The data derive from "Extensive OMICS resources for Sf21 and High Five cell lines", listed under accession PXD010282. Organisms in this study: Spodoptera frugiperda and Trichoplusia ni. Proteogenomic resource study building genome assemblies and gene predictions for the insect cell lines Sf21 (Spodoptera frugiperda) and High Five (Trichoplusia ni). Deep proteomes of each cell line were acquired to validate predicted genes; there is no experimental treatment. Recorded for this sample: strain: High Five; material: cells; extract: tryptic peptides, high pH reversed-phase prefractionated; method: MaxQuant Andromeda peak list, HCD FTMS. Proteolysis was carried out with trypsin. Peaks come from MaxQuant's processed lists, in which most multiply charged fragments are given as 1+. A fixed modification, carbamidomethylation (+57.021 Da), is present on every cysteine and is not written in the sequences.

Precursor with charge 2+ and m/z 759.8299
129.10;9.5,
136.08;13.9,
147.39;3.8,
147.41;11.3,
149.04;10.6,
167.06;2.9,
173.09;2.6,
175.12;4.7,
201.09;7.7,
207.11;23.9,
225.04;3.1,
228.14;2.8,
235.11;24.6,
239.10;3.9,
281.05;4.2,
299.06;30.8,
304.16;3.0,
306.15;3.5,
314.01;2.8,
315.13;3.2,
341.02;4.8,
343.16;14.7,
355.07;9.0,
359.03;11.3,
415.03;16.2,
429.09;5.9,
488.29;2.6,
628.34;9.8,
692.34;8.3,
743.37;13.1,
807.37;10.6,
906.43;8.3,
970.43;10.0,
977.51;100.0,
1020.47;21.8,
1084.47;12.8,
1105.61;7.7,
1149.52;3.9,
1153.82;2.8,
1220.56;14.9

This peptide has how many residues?
13 amino acid residues.

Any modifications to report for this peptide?
Yes. Present: oxidation on M9.

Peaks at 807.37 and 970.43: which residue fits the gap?
The distance between the peaks is 163.06, which fits the residue mass of tyrosine (Y), 163.06.

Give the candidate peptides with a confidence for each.
AYAENYDGM(ox)IAER - almost certain, 99%

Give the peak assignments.
136.08 -> imm. Y, 175.12 -> y(1), 207.11 -> a(2), 235.11 -> b(2), 304.16 -> y(2), 306.15 -> b(3), 315.13 -> int(AEN), 488.29 -> y(4), 628.34 -> y(6)-CH4SO, 692.34 -> y(6), 743.37 -> y(7)-CH4SO, 807.37 -> y(7), 906.43 -> y(8)-CH4SO, 970.43 -> y(8), 1084.47 -> y(9), 1149.52 -> y(10)-CH4SO, 1220.56 -> y(11)-CH4SO

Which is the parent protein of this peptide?
TGF-beta-activated kinase 1 and MAP3K7-binding protein 1-like (LOC113494824, A0A7E5VLN6, Trichoplusia ni), residues 100 to 112.